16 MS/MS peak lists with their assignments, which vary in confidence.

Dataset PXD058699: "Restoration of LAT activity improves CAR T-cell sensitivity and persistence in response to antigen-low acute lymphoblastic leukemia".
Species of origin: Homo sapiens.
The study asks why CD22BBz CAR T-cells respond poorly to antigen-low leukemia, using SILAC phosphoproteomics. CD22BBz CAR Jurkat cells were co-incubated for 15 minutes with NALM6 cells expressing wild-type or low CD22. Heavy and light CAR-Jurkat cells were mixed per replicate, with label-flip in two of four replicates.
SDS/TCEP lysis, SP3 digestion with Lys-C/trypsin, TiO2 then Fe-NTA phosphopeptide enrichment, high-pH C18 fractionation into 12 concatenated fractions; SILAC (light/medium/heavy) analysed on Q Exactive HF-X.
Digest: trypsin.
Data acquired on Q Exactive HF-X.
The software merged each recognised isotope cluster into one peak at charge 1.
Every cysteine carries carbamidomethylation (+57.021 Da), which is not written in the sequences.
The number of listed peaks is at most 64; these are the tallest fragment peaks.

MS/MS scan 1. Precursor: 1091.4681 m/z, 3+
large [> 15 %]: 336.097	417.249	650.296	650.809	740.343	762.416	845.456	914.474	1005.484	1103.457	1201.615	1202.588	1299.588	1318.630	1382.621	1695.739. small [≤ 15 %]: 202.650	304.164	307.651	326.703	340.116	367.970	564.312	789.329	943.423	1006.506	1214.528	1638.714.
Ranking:
1. VSGTLDT[Phospho]PEKTVDSQGPT[Phospho]PVCT[Phospho]PTFLER	long shot
2. VS[Phospho]GTLDTPEKTVDSQGPT[Phospho]PVCT[Phospho]PTFLER	long shot
3. VSGTLDTPEKTVDS[Phospho]QGPT[Phospho]PVCT[Phospho]PTFLER	long shot
4. VSGT[Phospho]LDTPEKTVDSQGPT[Phospho]PVCT[Phospho]PTFLER	long shot
Positional isomers that this scan does not fully resolve.
Annotated peaks (first sequence):
304.164	y2
336.097	int. GPT[Phospho]
417.249	y3
564.312	y4
650.296	y10++
740.343	y12-H3PO4++
762.416	y6
789.329	y12++
845.456	y7-H3PO4
943.423	y7
1005.484	y8-H3PO4
1103.457	y8
1201.615	y10-H3PO4
1299.588	y10
1382.621	y11-H3PO4
1638.714	b15
1695.739	b16

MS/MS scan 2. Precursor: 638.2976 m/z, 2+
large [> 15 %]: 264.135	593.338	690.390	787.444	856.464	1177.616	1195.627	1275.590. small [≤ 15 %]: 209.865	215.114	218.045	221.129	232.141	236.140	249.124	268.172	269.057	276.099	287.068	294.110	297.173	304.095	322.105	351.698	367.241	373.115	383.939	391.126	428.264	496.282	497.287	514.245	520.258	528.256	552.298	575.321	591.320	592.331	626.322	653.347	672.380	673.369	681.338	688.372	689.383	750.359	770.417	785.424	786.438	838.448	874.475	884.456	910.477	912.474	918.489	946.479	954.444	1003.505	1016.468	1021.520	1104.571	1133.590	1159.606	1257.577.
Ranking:
1. TFFRES[Phospho]PVGR	very likely
Modifications: phosphorylation on S6; Chemical formula: C54H83N16O18P; Backbone bonds with an ion: 5 of 9; Source protein: Periphilin-1 (PPHLN1, Q8NEY8); Organism: Homo sapiens; Residues the ladder does not order: T1-F2, F3-R4, P7-V8, G9-R10
Annotated peaks:
215.114	y2-NH3
221.129	a2
232.141	y2
249.124	b2
428.264	y4
497.287	y5-H3PO4
514.245	y8++
552.298	b4
626.322	y6-H3PO4
653.347	a5
681.338	b5
750.359	b6-H3PO4
946.479	b8-H3PO4
1003.505	b9-H3PO4
1275.590	precursor

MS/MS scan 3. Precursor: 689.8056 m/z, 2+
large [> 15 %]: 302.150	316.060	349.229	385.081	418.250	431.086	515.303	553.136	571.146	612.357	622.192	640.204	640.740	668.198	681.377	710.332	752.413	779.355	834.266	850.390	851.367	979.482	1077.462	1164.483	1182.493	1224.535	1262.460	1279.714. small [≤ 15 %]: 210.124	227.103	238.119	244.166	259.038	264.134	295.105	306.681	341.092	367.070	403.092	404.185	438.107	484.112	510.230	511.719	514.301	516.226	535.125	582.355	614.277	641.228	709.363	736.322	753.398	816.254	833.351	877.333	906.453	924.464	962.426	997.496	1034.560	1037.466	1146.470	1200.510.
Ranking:
1. PGFPEPTNNT[Phospho]PK	likely
2. PGFPEPT[Phospho]NNTPK	long shot
Positional isomers that this scan does not fully resolve.
Annotated peaks (first sequence):
244.166	y2
302.150	b3
510.230	b5-H2O
833.351	y7-H2O
851.367	y7
979.482	y9-H3PO4
1037.466	b10-H3PO4
1077.462	y9
1224.535	y10

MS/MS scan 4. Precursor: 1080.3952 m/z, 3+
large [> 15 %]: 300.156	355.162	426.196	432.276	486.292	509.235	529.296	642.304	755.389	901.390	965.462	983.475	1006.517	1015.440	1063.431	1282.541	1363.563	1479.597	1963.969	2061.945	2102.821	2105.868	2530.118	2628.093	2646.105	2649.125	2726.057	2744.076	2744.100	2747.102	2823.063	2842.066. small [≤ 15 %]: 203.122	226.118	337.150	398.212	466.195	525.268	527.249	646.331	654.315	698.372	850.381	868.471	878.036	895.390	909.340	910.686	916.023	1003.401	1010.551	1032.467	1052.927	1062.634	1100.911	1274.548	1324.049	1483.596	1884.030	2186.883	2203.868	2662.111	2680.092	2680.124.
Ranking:
1. VAEPGAEATS[Phospho]S[Phospho]TGEES[Phospho]GS[Phospho]EHPPAVPM[Oxidation]HNK	long shot
2. VAEPGAEAT[Phospho]S[Phospho]STGEES[Phospho]GS[Phospho]EHPPAVPM[Oxidation]HNK	long shot
3. VAEPGAEAT[Phospho]SS[Phospho]TGEES[Phospho]GS[Phospho]EHPPAVPM[Oxidation]HNK	long shot
4. VAEPGAEATSS[Phospho]T[Phospho]GEES[Phospho]GS[Phospho]EHPPAVPM[Oxidation]HNK	long shot
Positional isomers that this scan does not fully resolve.
Annotated peaks (first sequence):
300.156	b3
398.212	y3
525.268	b6
642.304	y5
654.315	b7
1006.517	y9
2842.066	y26-H3PO4

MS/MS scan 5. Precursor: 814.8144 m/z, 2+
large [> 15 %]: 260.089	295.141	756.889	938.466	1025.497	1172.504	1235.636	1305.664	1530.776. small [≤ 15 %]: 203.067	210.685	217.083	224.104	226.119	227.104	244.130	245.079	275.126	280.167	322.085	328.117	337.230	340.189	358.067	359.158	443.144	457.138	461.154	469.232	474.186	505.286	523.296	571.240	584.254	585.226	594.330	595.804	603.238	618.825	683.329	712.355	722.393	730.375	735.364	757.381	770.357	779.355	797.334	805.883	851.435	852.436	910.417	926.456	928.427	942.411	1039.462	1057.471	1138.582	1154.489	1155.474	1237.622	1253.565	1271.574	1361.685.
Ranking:
1. ESEDKPEIEDVGS[Phospho]D	near certain
Modifications: phosphorylation on S13; Chemical formula: C62H98N15O34P; Backbone bonds with an ion: 6 of 13; Source protein: Heat shock protein HSP 90-alpha (HSP90AA1, P07900); Organism: Homo sapiens; Residues the ladder does not order: E1-S2, E3-D4, K5-I8, G12-D14
Annotated peaks:
203.067	y2-H3PO4
217.083	b2
260.089	y3-H3PO4
328.117	b3-H2O
340.189	int. PEI
358.067	y3
359.158	y4-H3PO4
443.144	b4-H2O
457.138	y4
461.154	b4
469.232	int. PEIE
474.186	y5-H3PO4
571.240	b5-H2O
683.329	int. PEIEDV
797.334	b7-H2O
910.417	b8-H2O
928.427	b8
942.411	y9-H3PO4
1039.462	b9-H2O
1057.471	b9
1154.489	b10-H2O
1155.474	b10-NH3
1172.504	b10
1253.565	b11-H2O
1271.574	b11

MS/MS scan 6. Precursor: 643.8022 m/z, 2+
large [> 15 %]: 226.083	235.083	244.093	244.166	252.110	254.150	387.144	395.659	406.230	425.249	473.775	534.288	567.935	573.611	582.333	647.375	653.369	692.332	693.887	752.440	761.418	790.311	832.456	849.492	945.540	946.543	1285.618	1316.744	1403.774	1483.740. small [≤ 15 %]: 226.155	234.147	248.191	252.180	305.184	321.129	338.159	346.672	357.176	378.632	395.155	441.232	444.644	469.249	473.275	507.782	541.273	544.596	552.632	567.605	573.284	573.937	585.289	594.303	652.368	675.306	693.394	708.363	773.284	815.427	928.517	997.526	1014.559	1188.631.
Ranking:
1. SSS[Phospho]IANLQTASK	toss-up
2. S[Phospho]SSIANLQTASK	long shot
3. SS[Phospho]SIANLQTASK	long shot
Positional isomers that this scan does not fully resolve.
Source protein: DmX-like protein 2 (DMXL2, Q8TDJ6); Organism: Homo sapiens
Annotated peaks (first sequence):
234.147	y2
244.093	b3-H3PO4
305.184	y3
357.176	b4-H3PO4
406.230	y4
473.275	y9++
507.782	y10-H3PO4++
534.288	y5
647.375	y6
761.418	y7
815.427	y8-NH3
832.456	y8
928.517	y9-NH3
945.540	y9
1014.559	y10-H3PO4

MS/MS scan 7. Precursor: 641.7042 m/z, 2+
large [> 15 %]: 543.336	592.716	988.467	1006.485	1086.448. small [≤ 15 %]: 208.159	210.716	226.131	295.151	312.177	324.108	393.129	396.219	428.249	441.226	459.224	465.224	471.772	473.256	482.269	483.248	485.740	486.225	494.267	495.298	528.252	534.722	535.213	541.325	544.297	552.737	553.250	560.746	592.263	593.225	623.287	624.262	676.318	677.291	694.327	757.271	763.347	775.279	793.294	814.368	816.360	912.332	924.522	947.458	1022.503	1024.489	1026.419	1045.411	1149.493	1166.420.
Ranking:
1. S[Phospho]RS[Phospho]PS[Phospho]SEHR	very likely
Modifications: phosphorylation on S1, phosphorylation on S3 and phosphorylation on S5; Chemical formula: C40H70N17O25P3; Backbone bonds with an ion: 4 of 8; Source protein: PHD and RING finger domain-containing protein 1 (PHRF1, Q9P1Y6); Organism: Homo sapiens; Residues the ladder does not order: S1-R2, S3-S5, H8-R9
Annotated peaks:
226.131	b2-H3PO4
295.151	y2-NH3
312.177	y2
324.108	b2
393.129	b3-H3PO4
441.226	y3
528.252	y4
592.716	precursor-H3PO4++
694.327	y6-H3PO4
775.279	y6-NH3

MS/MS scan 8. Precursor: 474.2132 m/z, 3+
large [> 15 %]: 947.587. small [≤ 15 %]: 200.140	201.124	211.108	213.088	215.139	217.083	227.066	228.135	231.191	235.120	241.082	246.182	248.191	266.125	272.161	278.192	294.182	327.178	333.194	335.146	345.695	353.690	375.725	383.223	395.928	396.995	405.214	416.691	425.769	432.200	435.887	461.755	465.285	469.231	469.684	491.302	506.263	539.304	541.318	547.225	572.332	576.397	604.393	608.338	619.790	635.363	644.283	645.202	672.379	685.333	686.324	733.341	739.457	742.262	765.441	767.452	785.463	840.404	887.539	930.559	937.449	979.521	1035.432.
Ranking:
1. SALNPHQS[Phospho]PDFK	very likely
Modifications: phosphorylation on S8; Chemical formula: C59H90N17O22P; Backbone bonds with an ion: 4 of 11; Source protein: Mitogen-activated protein kinase kinase kinase 20 (MAP3K20, Q9NYL2); Organism: Homo sapiens; Residues the ladder does not order: S1-L3, P5-S8, P9-D10, F11-K12
Annotated peaks:
272.161	b3
294.182	y2
469.231	y8-H3PO4++
506.263	y4
840.404	y7-H3PO4
937.449	y8-H3PO4
1035.432	y8

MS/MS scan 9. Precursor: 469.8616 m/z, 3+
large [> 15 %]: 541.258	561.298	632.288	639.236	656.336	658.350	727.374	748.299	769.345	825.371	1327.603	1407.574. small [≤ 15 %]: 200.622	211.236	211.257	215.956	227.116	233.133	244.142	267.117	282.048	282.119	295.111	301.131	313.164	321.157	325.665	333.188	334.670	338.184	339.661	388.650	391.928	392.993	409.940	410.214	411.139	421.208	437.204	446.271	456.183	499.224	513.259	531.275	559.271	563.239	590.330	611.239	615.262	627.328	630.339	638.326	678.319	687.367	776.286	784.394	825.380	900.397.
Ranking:
1. SRS[Phospho]PMHYMYR	near certain
Modifications: phosphorylation on S3; Chemical formula: C57H87N18O18PS2; Backbone bonds with an ion: 6 of 9; Source protein: Zinc finger protein 638 (ZNF638, Q14966); Organism: Homo sapiens; Residues the ladder does not order: S1-R2, Y7-M8, Y9-R10
Annotated peaks:
227.116	b2-NH3
244.142	b2
267.117	int. YM-CO
295.111	int. YM
301.131	int. HY
313.164	b3-H3PO4
321.157	y2-NH3
338.184	y2
339.661	b6-H3PO4++
388.650	b6++
410.214	b4-H3PO4
411.139	b3
437.204	precursor-H3PO4+++
499.224	y7++
541.258	b5-H3PO4
611.239	a5
615.262	y4-NH3
632.288	y4
639.236	b5
678.319	b6-H3PO4
748.299	a6
769.345	y5
776.286	b6
900.397	y6
1407.574	precursor

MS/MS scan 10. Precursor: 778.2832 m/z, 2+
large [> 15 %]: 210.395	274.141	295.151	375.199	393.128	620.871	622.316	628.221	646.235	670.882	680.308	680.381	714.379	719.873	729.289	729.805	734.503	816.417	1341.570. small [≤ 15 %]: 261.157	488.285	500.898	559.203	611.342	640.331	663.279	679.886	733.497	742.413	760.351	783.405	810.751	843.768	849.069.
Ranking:
1. S[Phospho]RS[Phospho]PSS[Phospho]PELNNK	likely
2. S[Phospho]RS[Phospho]PS[Phospho]SPELNNK	long shot
3. SRS[Phospho]PS[Phospho]S[Phospho]PELNNK	long shot
Positional isomers that this scan does not fully resolve.
Source protein: Serine/arginine repetitive matrix protein 2 (SRRM2, Q9UQ35); Organism: Homo sapiens
Annotated peaks (first sequence):
261.157	y2
375.199	y3
393.128	b3-H3PO4
488.285	y4
714.379	y6
729.289	precursor-H3PO4++
783.405	y7-H3PO4

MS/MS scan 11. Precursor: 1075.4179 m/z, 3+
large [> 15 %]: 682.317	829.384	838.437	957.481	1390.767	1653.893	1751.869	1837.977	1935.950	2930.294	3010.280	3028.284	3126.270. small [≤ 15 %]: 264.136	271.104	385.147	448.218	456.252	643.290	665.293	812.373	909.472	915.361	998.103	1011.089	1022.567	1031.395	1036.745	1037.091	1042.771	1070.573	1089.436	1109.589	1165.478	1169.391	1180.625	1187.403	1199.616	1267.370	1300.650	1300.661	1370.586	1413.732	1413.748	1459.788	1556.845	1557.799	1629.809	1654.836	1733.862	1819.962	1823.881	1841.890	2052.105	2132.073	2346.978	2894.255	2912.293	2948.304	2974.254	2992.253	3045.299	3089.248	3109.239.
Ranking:
1. DT[Phospho]YS[Phospho]DRSGSSS[Phospho]PDSEITELKFPSINHD	long shot
2. DTYS[Phospho]DRS[Phospho]GSSS[Phospho]PDSEITELKFPSINHD	long shot
3. DT[Phospho]YSDRS[Phospho]GSSS[Phospho]PDSEITELKFPSINHD	long shot
4. DTYS[Phospho]DRSGS[Phospho]SS[Phospho]PDSEITELKFPSINHD	long shot
Positional isomers that this scan does not fully resolve.
Annotated peaks (first sequence):
271.104	y2
385.147	y3
665.293	y6-NH3
682.317	y6
829.384	y7
957.481	y8
1042.771	precursor-H3PO4+++
1070.573	y9
1199.616	y10
1300.650	y11
1413.732	y12
1629.809	y14
1823.881	y16-H2O
1841.890	y16
3109.239	y26

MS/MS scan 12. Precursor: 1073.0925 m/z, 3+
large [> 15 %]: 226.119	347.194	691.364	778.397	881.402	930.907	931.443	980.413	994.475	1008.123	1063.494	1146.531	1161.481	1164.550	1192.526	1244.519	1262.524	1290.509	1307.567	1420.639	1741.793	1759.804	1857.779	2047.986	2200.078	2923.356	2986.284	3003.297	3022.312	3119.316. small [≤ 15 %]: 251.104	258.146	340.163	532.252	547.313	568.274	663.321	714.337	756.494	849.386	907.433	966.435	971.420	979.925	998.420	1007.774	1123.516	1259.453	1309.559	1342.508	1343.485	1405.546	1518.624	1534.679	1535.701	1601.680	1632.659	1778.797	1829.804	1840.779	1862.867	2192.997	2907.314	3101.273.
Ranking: unidentified

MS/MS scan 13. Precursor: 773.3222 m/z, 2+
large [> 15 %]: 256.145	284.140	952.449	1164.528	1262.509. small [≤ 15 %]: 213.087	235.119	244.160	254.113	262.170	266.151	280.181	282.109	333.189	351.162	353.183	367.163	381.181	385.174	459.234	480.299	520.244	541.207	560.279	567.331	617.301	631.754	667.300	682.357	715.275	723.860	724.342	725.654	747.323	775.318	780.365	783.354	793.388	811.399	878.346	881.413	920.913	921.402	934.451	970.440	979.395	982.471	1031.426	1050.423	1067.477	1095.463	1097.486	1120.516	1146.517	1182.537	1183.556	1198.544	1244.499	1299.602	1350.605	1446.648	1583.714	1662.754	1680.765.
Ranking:
1. PWPDATYGTGS[Phospho]ASR	likely
2. PWPDATYGT[Phospho]GSASR	long shot
3. PWPDATYGTGSAS[Phospho]R	long shot
Positional isomers that this scan does not fully resolve.
Source protein: Thyroid hormone receptor-associated protein 3 (THRAP3, Q9Y2W1); Organism: Homo sapiens
Annotated peaks (first sequence):
213.087	int. PD
256.145	a2
284.140	b2
333.189	y3
385.174	int. PDAT
459.234	y5-H3PO4
560.279	y6-H3PO4
617.301	y7-H3PO4
631.754	y12++
715.275	y7
724.342	precursor-H3PO4++
780.365	y8-H3PO4
878.346	y8
881.413	y9-H3PO4
952.449	y10-H3PO4
979.395	y9
1050.423	y10
1067.477	y11-H3PO4
1164.528	y12-H3PO4
1244.499	y12-H2O
1262.509	y12
1350.605	y13-H3PO4

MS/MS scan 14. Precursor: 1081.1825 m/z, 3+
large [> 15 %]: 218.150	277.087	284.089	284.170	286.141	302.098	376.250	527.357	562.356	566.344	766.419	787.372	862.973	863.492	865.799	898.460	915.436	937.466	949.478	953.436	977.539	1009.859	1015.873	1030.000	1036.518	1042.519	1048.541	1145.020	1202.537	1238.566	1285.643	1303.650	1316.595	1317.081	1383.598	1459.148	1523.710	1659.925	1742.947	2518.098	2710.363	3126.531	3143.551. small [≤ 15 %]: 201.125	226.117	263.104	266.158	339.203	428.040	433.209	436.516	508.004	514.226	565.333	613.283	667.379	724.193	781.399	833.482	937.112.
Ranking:
1. VAFDPEQKPLHGVLKT[Phospho]PTS[Phospho]SPASS[Phospho]PLVAK	long shot
2. VAFDPEQKPLHGVLKT[Phospho]PTSS[Phospho]PASS[Phospho]PLVAK	long shot
3. VAFDPEQKPLHGVLKTPTS[Phospho]S[Phospho]PASS[Phospho]PLVAK	long shot
4. VAFDPEQKPLHGVLKTPT[Phospho]S[Phospho]SPASS[Phospho]PLVAK	long shot
Positional isomers that this scan does not fully resolve.
Annotated peaks (first sequence):
201.125	y2-NH3
218.150	y2
433.209	b4
527.357	y5
766.419	b14++
787.372	b7
949.478	y9
953.436	y17-NH3++
1036.518	y10
1383.598	y13-H2O
1659.925	b15

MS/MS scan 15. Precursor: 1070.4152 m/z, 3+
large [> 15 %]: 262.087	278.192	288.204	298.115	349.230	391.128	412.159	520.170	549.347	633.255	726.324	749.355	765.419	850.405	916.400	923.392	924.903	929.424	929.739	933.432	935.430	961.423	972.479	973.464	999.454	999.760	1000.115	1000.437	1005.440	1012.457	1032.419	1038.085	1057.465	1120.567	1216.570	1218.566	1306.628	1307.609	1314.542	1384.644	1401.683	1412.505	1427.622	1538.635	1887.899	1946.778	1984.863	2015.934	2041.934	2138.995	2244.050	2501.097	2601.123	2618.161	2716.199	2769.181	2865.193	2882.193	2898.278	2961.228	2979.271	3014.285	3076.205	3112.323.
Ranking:
1. NNS[Phospho]NTCNIENELEDS[Phospho]RKT[Phospho]TACTELR	toss-up
2. NNSNT[Phospho]CNIENELEDS[Phospho]RKT[Phospho]TACTELR	long shot
Positional isomers that this scan does not fully resolve.
Annotated peaks (first sequence):
288.204	y2
298.115	b3-H3PO4
412.159	b4-H3PO4
749.355	y6
850.405	y7
933.432	y8-H3PO4
1057.465	y17-H3PO4++
1384.644	y11-H3PO4
1412.505	b23-H3PO4++
1984.863	y16-H3PO4
2501.097	y20-H3PO4
2716.199	y22-H3PO4

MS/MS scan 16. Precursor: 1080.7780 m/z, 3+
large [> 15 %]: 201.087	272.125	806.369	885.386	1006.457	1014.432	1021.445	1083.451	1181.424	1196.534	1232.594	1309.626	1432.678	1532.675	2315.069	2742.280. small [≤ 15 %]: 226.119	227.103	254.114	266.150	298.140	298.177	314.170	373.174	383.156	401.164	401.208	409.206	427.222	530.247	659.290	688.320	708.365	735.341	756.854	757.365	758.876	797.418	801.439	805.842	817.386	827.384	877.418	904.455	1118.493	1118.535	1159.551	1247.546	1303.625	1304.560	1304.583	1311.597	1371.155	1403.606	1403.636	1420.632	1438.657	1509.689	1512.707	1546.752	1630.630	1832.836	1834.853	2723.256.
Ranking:
1. SLGYHGSSYS[Phospho]PEGVEPVS[Phospho]PVSS[Phospho]PSLTHDK	long shot
2. S[Phospho]LGYHGSSYSPEGVEPVS[Phospho]PVS[Phospho]SPSLTHDK	long shot
3. SLGYHGSSYS[Phospho]PEGVEPVS[Phospho]PVS[Phospho]SPSLTHDK	long shot
Positional isomers that this scan does not fully resolve.
Annotated peaks (first sequence):
756.854	y14-H3PO4++
797.418	y7
805.842	y14++
1021.445	b10-H3PO4
1118.493	b11-H3PO4
1247.546	y11
1304.560	b13-H3PO4
1403.636	b14-H3PO4
1512.707	y14-H3PO4
1532.675	b15-H3PO4
1630.630	b15